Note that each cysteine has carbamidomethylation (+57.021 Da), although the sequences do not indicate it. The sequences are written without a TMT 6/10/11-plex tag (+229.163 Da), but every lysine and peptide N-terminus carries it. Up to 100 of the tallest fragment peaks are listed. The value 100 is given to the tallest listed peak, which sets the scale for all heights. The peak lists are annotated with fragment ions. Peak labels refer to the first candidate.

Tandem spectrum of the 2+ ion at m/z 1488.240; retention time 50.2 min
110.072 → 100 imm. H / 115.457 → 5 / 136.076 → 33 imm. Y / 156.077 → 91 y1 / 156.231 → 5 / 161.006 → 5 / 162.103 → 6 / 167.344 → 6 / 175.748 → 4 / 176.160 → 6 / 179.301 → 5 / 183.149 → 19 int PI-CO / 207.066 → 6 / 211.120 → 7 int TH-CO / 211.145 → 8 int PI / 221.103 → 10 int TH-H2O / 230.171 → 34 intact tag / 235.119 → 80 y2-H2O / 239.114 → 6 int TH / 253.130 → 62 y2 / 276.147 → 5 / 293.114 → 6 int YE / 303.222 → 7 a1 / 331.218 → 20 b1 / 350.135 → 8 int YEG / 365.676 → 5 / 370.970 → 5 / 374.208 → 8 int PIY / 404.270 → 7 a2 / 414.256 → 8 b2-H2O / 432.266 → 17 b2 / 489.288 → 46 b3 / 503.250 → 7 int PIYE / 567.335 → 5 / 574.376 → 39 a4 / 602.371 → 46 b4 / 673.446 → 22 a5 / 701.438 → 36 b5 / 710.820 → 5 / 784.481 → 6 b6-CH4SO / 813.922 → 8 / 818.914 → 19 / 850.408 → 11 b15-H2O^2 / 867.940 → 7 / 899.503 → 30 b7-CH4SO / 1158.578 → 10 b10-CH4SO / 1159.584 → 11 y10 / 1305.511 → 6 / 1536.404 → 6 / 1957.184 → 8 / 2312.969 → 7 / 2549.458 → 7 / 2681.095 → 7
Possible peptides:
  TTGIVM(+15.99)DSGDGVTHTVPIYEGYALPH | 85%
  other | 15%
Modified residues: oxidation on M6
Matched intensity: 84%
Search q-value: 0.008
Precursor neutral mass: 2974.465 Da
Peptide ends: one end was not made by the enzyme
Stretches of unproven order: M6-V16, P17-L24

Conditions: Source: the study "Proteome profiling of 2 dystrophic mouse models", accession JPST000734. Sampled organism(s): Mus musculus. Conditions of this sample: strain: C57BL/6 background; material: tibialis anterior muscle; health: mixed: healthy and Duchenne muscular dystrophy models; time: 80 weeks of age; multiplexed genotypes: wild type, mdx, mdx52 (3 mice each); fraction: IEF fraction 46. Peptides were produced with trypsin as the protease. The mass spectrometer used was Q Exactive, with HCD as the fragmentation method.